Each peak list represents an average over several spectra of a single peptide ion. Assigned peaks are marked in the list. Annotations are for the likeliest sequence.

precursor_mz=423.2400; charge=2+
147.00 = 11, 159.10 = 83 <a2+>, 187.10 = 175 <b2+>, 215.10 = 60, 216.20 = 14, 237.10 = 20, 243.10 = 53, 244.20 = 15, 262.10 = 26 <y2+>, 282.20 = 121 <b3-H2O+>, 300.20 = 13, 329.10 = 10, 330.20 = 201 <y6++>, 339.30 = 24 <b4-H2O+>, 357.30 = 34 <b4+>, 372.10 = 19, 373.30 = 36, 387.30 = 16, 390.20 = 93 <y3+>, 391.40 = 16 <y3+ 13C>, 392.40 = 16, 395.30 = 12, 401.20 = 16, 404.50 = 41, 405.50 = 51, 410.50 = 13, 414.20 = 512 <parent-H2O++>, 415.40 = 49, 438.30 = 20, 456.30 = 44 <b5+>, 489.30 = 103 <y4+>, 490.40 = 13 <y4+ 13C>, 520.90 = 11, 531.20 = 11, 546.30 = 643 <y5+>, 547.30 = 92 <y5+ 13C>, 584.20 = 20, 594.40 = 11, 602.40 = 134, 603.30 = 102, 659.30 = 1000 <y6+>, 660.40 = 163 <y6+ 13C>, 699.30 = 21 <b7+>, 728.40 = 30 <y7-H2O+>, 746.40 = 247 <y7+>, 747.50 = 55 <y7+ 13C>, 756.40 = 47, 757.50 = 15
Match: VSLGVQDK
Confidence in the match: 0.99
Molecular formula: C36H64N10O13; Monoisotopic mass: 844.4654 Da; Intensity explained: 82%; Source protein: Nucleolar protein 56 (nop56, O94514); Position in protein: 92-99; Species: Schizosaccharomyces pombe; Order taken from the database: none

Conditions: This sample is of Schizosaccharomyces pombe origin. Fragmentation was done with CID. Fragment m/z values are accurate only to about 0.5.